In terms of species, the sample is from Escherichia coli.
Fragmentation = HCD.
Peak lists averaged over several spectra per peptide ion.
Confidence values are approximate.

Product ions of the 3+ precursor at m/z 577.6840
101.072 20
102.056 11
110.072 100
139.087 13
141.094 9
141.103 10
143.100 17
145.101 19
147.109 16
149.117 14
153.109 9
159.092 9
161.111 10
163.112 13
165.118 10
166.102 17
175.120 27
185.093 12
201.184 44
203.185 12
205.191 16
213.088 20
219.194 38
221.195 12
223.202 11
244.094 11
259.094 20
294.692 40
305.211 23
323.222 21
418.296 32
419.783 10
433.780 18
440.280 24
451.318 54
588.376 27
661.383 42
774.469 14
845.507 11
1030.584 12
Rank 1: (itraq8)-IQDLAQGIHK(itraq8) (confidence 99%)
Formula: C63[13C]14H131N21[15N]2O21
Monoisotopic mass: 1730.0300 Da
Intensity explained: 44%
From protein: Constitutive lysine decarboxylase (ldcC, P52095)
Taxon: Escherichia coli
Ions assigned:
* 101.072 = imm Q
* 110.072 = imm H
* 294.692 = y2^2
* 305.211 = intact tag
* 418.296 = b1
* 451.318 = y1
* 588.376 = y2
* 661.383 = b3
* 774.469 = b4
* 845.507 = b5
* 1030.584 = b7